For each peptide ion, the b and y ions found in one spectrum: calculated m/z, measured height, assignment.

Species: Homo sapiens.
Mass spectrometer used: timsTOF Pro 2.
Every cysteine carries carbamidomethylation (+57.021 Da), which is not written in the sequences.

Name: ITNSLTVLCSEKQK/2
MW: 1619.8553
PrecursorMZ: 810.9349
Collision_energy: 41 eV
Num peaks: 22
275.171 42 y2
329.182 40 b3
403.266 42 y3
416.214 99 b4
529.298 90 b5
532.309 31 y4
619.341 10 y5
630.346 21 b6
729.414 49 b7
779.372 48 y6
842.498 27 b8
892.456 63 y7
991.524 53 y8
1089.561 17 b10
1092.572 100 y9
1205.656 32 y10
1218.604 10 b11
1292.688 33 y11
1346.698 5 b12
1406.731 34 y12
1474.757 4 b13
1507.778 24 y13

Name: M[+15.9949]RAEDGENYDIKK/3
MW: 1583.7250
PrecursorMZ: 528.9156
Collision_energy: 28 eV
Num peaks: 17
275.208 40 y2
388.292 57 y3
390.716 100 y6²⁺
455.237 54 y7²⁺
460.182 47 b8²⁺
483.748 80 y8²⁺
503.319 71 y4
504.223 67 b4
541.262 73 y9²⁺
619.250 38 b5
666.382 47 y5
676.272 37 b6
780.425 29 y6
805.315 71 b7
909.468 31 y7
919.357 15 b8
1197.448 45 b10

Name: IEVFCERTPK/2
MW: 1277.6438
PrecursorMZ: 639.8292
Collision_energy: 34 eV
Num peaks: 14
243.134 40 b2
244.166 46 y2
342.202 30 b3
345.213 53 y3
489.271 35 b4
501.314 20 y4
630.357 44 y5
778.344 21 b6
790.388 81 y6
934.445 40 b7
937.456 80 y7
1035.493 20 b8
1036.524 43 y8
1165.567 100 y9

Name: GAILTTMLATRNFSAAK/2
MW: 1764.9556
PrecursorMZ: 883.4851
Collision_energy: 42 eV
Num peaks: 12
289.187 50 y3
355.234 100 b4
557.329 28 b6
637.330 30 y6
793.432 23 y7
894.479 45 y8
965.516 6 y9
1078.600 43 y10
1243.683 8 b12
1310.688 63 y12
1411.736 45 y13
1477.783 34 b14

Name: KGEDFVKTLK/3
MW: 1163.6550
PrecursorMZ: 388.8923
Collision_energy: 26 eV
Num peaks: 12
260.197 47 y2
315.166 41 b3
361.245 47 y3
430.193 52 b4
489.340 70 y4
518.787 57 y9²⁺
577.262 100 b5
588.408 59 y5
676.330 28 b6
735.476 34 y6
804.425 28 b7
850.503 61 y7

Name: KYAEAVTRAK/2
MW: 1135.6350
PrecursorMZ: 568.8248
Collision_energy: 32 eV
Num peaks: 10
292.166 62 b2
363.203 100 b3
475.299 93 y4
492.245 74 b4
563.282 46 b5
574.367 55 y5
645.404 66 y6
774.447 87 y7
845.484 85 y8
1008.547 92 y9

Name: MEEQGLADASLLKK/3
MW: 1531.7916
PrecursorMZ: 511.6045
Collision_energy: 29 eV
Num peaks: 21
261.090 19 b2
275.208 27 y2
330.226 55 y6²⁺
388.292 56 y3
390.133 44 b3
423.258 58 y8²⁺
501.376 100 y4
508.311 59 y10²⁺
518.192 21 b4
572.340 51 y11²⁺
575.213 73 b5
588.408 36 y5
636.862 45 y12²⁺
659.445 65 y6
688.297 10 b6
701.383 27 y13²⁺
759.334 49 b7
774.472 49 y7
845.509 53 y8
958.593 23 y9
1015.615 46 y10

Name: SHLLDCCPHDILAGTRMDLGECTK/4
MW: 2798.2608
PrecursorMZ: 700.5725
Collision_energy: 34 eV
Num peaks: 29
225.098 51 b2
338.182 64 b3
408.191 42 y3
443.681 35 b7²⁺
451.266 35 b4
537.234 30 y4
560.737 58 b9²⁺
566.293 50 b5
594.255 4 y5
618.250 51 b10²⁺
669.811 47 y12²⁺
674.792 55 b11²⁺
707.339 40 y6
726.324 33 b6
726.353 32 y13²⁺
782.895 55 y14²⁺
822.366 67 y7
840.408 100 y15²⁺
886.355 39 b7
908.938 69 y16²⁺
953.407 28 y8
957.464 80 y17²⁺
983.407 19 b8
1037.479 49 y18²⁺
1175.008 32 y20²⁺
1196.546 33 b21²⁺
1210.555 41 y10
1231.550 22 y21²⁺
1338.614 33 y12

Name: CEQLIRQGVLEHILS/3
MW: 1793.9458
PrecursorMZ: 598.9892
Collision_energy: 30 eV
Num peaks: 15
290.081 86 b2
332.218 43 y3
469.277 33 y4
531.223 13 b4
542.782 46 b9²⁺
599.324 100 b10²⁺
632.872 92 y11²⁺
663.845 63 b11²⁺
689.414 40 y12²⁺
711.404 38 y6
732.375 41 b12²⁺
753.444 57 y13²⁺
788.917 37 b13²⁺
800.408 47 b6
817.965 32 y14²⁺

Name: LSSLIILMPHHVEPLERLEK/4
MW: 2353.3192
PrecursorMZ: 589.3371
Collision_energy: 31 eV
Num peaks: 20
288.155 29 b3
401.239 52 b4
442.764 40 y7²⁺
514.324 44 b5
545.341 35 y4
625.349 73 y10²⁺
627.408 44 b6
674.383 31 y5
693.878 15 y11²⁺
742.404 40 y12²⁺
787.467 20 y6
807.925 42 y13²⁺
864.467 100 y14²⁺
884.520 30 y7
921.009 23 y15²⁺
977.551 89 y16²⁺
1013.563 42 y8
1034.093 22 y17²⁺
1112.631 24 y9
1249.690 28 y10